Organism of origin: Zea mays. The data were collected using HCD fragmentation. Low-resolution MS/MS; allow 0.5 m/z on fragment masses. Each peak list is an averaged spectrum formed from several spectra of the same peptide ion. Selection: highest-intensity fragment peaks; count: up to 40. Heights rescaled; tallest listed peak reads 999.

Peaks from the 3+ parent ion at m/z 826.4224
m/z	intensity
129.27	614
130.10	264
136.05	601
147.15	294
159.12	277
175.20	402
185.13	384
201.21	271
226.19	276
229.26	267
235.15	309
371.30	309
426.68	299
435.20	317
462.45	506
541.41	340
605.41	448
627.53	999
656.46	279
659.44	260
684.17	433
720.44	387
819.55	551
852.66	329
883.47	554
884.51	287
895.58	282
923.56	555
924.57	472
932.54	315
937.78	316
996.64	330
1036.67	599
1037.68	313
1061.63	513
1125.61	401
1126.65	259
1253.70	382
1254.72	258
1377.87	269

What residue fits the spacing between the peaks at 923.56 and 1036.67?
Difference 113.11, in line with leucine or isoleucine (L/I) (residue mass 113.08).

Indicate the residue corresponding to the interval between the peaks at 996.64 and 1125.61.
The spacing comes out at 128.97. That corresponds to glutamate (E), residue mass 129.04.

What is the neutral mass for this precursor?
By the relation M = (m/z − 1.00728) × 3, M is 2476.245 Da.

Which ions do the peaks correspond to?
136.05,imm Y
175.20,y1
426.68,b7^2
435.20,y3
462.45,b8^2
605.41,y5
627.53,b11^2
720.44,y6
852.66,b7
883.47,y7
884.51,y7 iso1
895.58,a8
923.56,b8
996.64,y8
1036.67,b9
1037.68,b9 iso1
1125.61,y9
1126.65,y9 iso1
1253.70,b11
1254.72,b11 iso1

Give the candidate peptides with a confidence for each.
LRDLEPQALC[+57.0215]GVELYDGILM[+15.9949]R, confident

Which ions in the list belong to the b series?
b7, b8, b9 and b11.

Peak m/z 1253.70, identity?
The identity of the m/z 1253.70 peak is b11: the first 11 residues (LRDLEPQALCG), charge 1+.